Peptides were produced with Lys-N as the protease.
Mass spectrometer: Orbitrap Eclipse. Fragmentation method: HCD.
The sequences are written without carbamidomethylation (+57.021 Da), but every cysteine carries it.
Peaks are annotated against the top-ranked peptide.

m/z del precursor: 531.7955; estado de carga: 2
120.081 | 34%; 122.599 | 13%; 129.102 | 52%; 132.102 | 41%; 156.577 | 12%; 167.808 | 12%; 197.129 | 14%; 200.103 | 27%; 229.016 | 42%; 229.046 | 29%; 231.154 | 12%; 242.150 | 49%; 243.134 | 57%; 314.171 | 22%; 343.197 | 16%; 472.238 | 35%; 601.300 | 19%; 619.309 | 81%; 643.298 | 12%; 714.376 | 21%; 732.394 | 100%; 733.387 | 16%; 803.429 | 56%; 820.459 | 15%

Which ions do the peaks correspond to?
ion	m/z
y1 +L	132.102
b3 +KDV	343.197
b4 +E	472.238
b5 +F	619.309
b6 +L	732.394
b7 +A	803.429
y2-H2O	242.150
y2-NH3	243.134
y3-NH3	314.171
b5-H2O	601.300
b6-H2O	714.376
internal-AQ	200.103
imm F	120.081

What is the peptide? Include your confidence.
KDVEFLAQL
P(correct): 99%
Next best: none in contention